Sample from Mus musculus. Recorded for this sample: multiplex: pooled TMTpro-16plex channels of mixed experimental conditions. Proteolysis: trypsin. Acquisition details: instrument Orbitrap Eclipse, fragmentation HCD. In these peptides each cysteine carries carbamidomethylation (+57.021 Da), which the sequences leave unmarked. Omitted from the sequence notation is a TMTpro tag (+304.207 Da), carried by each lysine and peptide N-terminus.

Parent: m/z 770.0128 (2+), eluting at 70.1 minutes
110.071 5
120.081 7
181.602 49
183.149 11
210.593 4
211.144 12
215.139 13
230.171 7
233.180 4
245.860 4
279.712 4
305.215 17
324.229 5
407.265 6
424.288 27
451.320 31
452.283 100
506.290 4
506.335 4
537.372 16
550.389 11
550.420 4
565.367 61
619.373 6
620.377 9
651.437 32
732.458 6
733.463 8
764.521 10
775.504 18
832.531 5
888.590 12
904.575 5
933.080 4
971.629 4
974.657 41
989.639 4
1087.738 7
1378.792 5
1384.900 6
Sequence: FIPLITVK (almost certain, 99%)
Precursor mass error: +1.1 ppm
Intensity explained: 75%
Cleavages seen: 6 of 7
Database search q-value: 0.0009
From protein: RNA polymerase I-specific transcription initiation factor RRN3 (Rrn3, B2RS91)
Taxon: Mus musculus
Peak labels: 120.081: F immonium, 183.149: internal IP-CO, 211.144: internal IP, 215.139: internal IT, 305.215: intact tag, 324.229: internal IPL, 424.288: a1, 451.320: y1, 452.283: b1, 537.372: a2, 550.389: y2, 565.367: b2, 651.437: y3, 764.521: y4, 775.504: b4, 888.590: b5, 971.629: b6-H2O, 974.657: y6, 989.639: b6, 1087.738: y7